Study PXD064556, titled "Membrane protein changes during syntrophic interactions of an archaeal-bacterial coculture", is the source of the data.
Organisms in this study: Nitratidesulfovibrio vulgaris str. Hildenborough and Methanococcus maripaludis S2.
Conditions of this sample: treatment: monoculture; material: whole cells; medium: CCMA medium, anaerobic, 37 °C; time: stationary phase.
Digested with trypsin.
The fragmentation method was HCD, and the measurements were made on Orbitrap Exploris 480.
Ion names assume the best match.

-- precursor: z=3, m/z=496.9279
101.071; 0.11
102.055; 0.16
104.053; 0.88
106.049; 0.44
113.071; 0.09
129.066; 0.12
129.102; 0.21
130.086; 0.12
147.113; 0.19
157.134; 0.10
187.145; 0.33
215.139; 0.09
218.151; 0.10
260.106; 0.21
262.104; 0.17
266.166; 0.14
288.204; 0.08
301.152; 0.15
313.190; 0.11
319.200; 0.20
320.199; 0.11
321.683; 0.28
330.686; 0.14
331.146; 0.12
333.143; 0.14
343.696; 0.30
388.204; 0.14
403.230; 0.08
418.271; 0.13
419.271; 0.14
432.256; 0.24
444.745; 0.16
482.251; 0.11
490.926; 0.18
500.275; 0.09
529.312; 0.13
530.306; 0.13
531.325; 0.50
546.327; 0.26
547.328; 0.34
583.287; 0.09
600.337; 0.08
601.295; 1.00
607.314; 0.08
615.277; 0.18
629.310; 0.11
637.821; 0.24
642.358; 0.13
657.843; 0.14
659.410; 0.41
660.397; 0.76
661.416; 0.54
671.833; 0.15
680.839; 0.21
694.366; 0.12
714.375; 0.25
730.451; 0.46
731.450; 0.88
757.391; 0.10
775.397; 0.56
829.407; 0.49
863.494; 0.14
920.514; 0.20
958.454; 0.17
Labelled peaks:
y1 +K: 147.113
y3 +RE: 432.256
y4 +V: 531.325
y4 2+: 266.166
y5 2+ +E: 330.686
y6 +D: 775.397
y6 2+: 388.204
y7 2+ +L: 444.745
y10 2+ +RDD: 637.821
y11 2+ +I: 694.366
b2 +TI: 215.139
b5 +RDD: 601.295
b5 2+: 301.152
b6 +L: 714.375
b7 +D: 829.407
b8 +E: 958.454
b10 2+ +VR: 607.314
b11 2+ +E: 671.833
y1-H2O: 129.102
y1-NH3: 130.086
y5-H2O: 642.358
y5-H2O 2+: 321.683
y6-H2O: 757.391
y10-NH3 2+: 629.310
b5-H2O: 583.287
a2: 187.145
parent-H2O 3+: 490.926
immonium E: 102.055
Likeliest peptide: TIRDDLDEVREK
P(correct): 0.99
Competing matches: none in contention
Calculated mass: 1487.7580 Da | Precursor mass error: +2.6 ppm | Explained intensity: 43% | Bond coverage: 9 of 11 | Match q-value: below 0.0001 | From protein: Uncharacterized protein (MMP1268, Q6LXT0) | Position in protein: 85-96 | Organism: Methanococcus maripaludis | Observed mass: 1487.762 Da | Residues whose order the peaks leave open: R3-D5